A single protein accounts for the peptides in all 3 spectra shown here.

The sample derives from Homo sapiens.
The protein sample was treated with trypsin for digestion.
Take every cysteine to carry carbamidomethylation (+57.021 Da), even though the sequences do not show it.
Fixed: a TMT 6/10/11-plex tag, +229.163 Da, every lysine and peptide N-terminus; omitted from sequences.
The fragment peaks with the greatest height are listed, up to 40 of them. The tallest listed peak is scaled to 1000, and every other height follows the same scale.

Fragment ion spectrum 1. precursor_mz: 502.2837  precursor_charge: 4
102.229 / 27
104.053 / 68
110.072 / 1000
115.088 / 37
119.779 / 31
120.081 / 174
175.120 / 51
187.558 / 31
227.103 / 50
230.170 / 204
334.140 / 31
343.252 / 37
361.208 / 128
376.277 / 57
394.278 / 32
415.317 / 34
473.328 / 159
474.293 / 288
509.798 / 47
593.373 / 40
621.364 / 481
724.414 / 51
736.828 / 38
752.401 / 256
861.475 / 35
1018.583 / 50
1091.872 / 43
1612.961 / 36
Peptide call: MLFMVHPEYRPK
Chance of being right: 0.99
What each peak is: y1 376.277; y2 473.328; y6 1018.583; y6^2 509.798; b1 361.208; b2 474.293; b3 621.364; b4 752.401; a3 593.373; internal-PE 227.103; M immonium 104.053; H immonium 110.072; F immonium 120.081; intact tag 230.170

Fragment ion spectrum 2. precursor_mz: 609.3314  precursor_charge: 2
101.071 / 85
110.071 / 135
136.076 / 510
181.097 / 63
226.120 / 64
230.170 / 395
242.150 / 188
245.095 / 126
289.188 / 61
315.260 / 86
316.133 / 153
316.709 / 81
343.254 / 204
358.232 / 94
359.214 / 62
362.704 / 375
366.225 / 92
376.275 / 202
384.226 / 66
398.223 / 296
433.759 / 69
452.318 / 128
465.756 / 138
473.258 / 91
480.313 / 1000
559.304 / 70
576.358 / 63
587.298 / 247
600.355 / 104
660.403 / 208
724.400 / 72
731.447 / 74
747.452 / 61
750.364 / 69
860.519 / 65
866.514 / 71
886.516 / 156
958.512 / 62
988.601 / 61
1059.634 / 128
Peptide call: IHPM(+15.99)AYQL
Chance of being right: 0.98
What each peak is: b1 343.254; b2 480.313; b4 724.400; b4^2 362.704; b5^2 398.223; y2-18 242.150; b4-64 660.403; a1 315.260; a2 452.318; internal-PM(+15.99) 245.095; internal-PM(+15.99)A 316.133; Q immonium 101.071; H immonium 110.071; Y immonium 136.076; intact tag 230.170

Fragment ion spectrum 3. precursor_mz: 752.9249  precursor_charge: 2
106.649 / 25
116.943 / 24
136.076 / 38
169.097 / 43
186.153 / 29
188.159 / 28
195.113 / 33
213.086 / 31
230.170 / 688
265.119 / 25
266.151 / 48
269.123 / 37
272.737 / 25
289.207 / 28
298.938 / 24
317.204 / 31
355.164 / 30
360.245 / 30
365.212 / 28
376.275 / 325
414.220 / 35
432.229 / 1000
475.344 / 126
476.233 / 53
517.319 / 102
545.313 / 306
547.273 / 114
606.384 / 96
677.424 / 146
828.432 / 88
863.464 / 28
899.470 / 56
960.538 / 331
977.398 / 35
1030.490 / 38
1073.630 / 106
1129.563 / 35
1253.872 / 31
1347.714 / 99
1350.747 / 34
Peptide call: SDIPGEAMVK
Chance of being right: 0.99
What each peak is: y1 376.275; y2 475.344; y3 606.384; y4 677.424; y7 960.538; y8 1073.630; b1 317.204; b2 432.229; b3 545.313; b6 828.432; b7 899.470; b8 1030.490; b9 1129.563; b2-18 414.220; a1 289.207; a3 517.319; intact tag 230.170

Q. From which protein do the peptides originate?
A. Casein kinase II subunit beta (CSNK2B, P67870).

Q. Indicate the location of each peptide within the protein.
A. SDIPGEAMVK (125-134), MLFMVHPEYRPK (166-177), IHPMAYQL (192-199).

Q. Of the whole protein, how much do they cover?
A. A total of 30 of 215 residues (14%).